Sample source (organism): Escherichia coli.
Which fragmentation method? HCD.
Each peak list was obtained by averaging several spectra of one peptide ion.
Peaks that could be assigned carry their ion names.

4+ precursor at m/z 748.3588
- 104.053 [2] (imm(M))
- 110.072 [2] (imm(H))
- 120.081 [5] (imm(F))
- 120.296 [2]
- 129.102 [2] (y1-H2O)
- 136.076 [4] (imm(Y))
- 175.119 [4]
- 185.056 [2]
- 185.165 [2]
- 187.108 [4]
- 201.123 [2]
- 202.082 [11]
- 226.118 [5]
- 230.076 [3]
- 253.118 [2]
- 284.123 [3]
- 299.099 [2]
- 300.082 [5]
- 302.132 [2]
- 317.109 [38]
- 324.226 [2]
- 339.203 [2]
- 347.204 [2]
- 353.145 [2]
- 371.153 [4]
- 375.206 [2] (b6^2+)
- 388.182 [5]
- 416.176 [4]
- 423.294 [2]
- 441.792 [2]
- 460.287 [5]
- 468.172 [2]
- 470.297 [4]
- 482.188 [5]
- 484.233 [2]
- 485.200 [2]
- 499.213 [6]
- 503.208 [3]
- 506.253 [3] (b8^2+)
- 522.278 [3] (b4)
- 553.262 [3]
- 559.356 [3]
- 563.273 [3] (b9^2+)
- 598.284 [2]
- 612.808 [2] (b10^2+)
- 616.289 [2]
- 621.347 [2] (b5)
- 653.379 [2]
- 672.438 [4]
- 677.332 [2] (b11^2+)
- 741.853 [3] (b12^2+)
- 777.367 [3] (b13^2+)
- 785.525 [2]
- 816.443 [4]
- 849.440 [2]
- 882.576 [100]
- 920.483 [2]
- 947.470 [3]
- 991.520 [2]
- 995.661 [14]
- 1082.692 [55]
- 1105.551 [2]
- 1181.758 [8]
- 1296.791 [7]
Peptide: HRLDVQFDNVEEAIAM[+15.9949]SAMYAAN[+0.9840]HLK
Estimated confidence: low, 60%
Competing matches: HRLDVQFDN[+0.9840]VEEAIAM[+15.9949]SAMYAANHLK - very low, 30%
These differ only in where the modification sits.
From protein: Pyruvate kinase II (pykA, P21599)
Protein positions: 352-377
Species: Escherichia coli